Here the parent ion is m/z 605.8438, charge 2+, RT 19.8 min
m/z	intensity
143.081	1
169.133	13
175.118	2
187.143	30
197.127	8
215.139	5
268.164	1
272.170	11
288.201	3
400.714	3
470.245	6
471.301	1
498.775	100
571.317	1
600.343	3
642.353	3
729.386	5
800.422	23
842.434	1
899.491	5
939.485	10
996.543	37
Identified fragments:
175.118,y1 +R
272.170,y2 +P
471.301,y4 +AK
600.343,y5 +E
729.386,y6 +E
800.422,y7 +A
400.714,y7^2
899.491,y8 +V
996.543,y9 +P
498.775,y9^2
215.139,b2 +TI
197.127,b2-H2O
187.143,a2
268.164,PVA internal
Candidates, best first:
* TIPVAEEAKPR - 0.99
Mods: none; Theoretical neutral mass: 1209.6717 Da; Error: +1.1 ppm; Explained intensity: 86%

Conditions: Sample conditions: organism: Homo sapiens; material: dental calculus (ancient). The proteins were cleaved with trypsin. Instrument = Q Exactive HF.